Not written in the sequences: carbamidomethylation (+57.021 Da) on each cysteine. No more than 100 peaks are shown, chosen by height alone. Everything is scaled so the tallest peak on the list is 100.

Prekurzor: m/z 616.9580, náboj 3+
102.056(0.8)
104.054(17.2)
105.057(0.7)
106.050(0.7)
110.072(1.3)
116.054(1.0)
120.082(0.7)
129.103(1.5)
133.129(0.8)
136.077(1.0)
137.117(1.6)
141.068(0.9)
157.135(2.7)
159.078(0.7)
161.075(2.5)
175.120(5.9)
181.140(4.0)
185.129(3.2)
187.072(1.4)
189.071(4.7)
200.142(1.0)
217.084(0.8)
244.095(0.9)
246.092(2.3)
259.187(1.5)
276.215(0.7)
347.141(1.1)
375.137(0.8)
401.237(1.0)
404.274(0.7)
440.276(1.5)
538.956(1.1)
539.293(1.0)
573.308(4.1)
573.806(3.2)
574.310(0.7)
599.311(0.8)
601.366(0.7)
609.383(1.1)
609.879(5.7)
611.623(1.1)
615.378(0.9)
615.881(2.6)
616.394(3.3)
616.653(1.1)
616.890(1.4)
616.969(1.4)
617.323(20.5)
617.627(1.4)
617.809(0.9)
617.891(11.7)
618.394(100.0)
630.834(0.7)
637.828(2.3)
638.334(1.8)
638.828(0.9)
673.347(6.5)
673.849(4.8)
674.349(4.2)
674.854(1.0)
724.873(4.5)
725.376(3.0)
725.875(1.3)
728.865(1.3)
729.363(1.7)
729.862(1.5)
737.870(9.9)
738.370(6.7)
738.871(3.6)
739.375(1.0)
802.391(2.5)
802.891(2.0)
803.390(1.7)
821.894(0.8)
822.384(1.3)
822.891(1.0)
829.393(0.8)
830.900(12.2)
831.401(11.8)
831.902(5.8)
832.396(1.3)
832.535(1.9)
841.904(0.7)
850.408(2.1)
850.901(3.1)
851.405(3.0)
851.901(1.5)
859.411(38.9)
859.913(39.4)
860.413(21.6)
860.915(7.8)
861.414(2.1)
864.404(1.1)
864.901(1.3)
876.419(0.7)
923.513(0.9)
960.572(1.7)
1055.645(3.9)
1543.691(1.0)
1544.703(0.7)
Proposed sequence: MGGEEAEIRFCEHKR (prob. 0.99)
Molecular formula: C76H121N25O25S2 | Calculated monoisotopic mass: 1847.8407 Da | Bond coverage: 10 of 14 | From protein: ATP-dependent RNA helicase A (DHX9, Q08211) | Location: 930-944 | Taxon: Homo sapiens | Order not fixed by the main ion series: I8-R9, F10-E12, H13-K14
Peak identities: Imm-E = 102.056 | Imm-M = 104.054 | Imm-M iso1 = 105.057 | Imm-H = 110.072 | Imm-F = 120.082 | int(GE-CO) = 159.078 | a2 = 161.075 | y1 = 175.120 | int(GE) = 187.072 | b2 = 189.071 | int(GGE) = 244.095 | b3 = 246.092 | a4 = 347.141 | b4 = 375.137 | y3 = 440.276 | y8 2+ = 573.308 | y8 2+ iso1 = 573.806 | y8 2+ iso2 = 574.310 | y9 2+ = 637.828 | y9 2+ iso1 = 638.334 | y10 2+ = 673.347 | y10 2+ iso1 = 673.849 | y10 2+ iso2 = 674.349 | y10 2+ iso3 = 674.854 | y11-H2O 2+ = 728.865 | y11-NH3 2+ = 729.363 | y11-NH3 2+ iso1 = 729.862 | y11 2+ = 737.870 | y11 2+ iso1 = 738.370 | y11 2+ iso2 = 738.871 | y11 2+ iso3 = 739.375 | y12 2+ = 802.391 | y12 2+ iso1 = 802.891 | y12 2+ iso2 = 803.390 | y13-H2O 2+ = 821.894 | y13-NH3 2+ = 822.384 | y13-NH3 2+ iso1 = 822.891 | y13 2+ = 830.900 | y13 2+ iso1 = 831.401 | y13 2+ iso2 = 831.902 | y13 2+ iso3 = 832.396 | y14-H2O 2+ = 850.408 | y14-NH3 2+ = 850.901 | y14-NH3 2+ iso1 = 851.405 | y14-NH3 2+ iso2 = 851.901 | y14 2+ = 859.411 | y14 2+ iso1 = 859.913 | y14 2+ iso2 = 860.413 | y14 2+ iso3 = 860.915 | y6 = 876.419

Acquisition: Organism(s): Homo sapiens. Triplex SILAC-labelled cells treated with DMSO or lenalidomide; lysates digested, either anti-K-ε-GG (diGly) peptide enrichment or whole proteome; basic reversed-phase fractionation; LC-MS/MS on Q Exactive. Digestion protease: trypsin. Fragmentation type: HCD.